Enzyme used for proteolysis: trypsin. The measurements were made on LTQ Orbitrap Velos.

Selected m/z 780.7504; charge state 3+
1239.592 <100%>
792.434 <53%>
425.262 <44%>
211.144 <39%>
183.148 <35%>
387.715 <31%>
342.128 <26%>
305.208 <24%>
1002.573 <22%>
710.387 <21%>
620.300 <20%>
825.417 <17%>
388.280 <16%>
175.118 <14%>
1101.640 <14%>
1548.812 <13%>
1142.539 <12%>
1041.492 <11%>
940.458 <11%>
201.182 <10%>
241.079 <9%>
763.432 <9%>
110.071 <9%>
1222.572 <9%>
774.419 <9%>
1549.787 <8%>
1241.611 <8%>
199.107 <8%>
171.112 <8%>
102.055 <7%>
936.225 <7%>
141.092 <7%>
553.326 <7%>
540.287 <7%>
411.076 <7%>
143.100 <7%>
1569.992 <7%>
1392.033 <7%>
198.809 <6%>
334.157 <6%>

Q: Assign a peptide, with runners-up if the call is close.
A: [+42.0106]-SETK[+304.2054]PLVPTTDDAVDHLR
Confidence in the match: 0.99

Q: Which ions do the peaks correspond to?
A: {"y1": 175.118, "y3": 425.262, "y4": 540.287, "y6": 710.387, "y7": 825.417, "y9": 1041.492, "y10": 1142.539, "y11": 1239.592, "y11^2": 620.300, "b4": 792.434, "b6": 1002.573, "b7": 1101.640, "y11-NH3": 1222.572, "b2-H2O": 241.079, "b3-H2O": 342.128, "b4-H2O^2": 387.715, "a1": 102.055, "int(AV)": 171.112, "int(PL-CO)": 183.148, "int(PT)": 199.107, "int(PL)": 211.144, "H immonium": 110.071}

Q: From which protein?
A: Uncharacterized protein (PTTT1_LOCUS27107, A0A8J9X4R0), residues 2 to 19.

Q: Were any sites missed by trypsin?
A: No, none.

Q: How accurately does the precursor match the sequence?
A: +0.8 ppm, based on a calculated m/z of 780.7498.

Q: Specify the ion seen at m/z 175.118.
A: The ion y1 accounts for m/z 175.118: the last residue (R), charge 1+.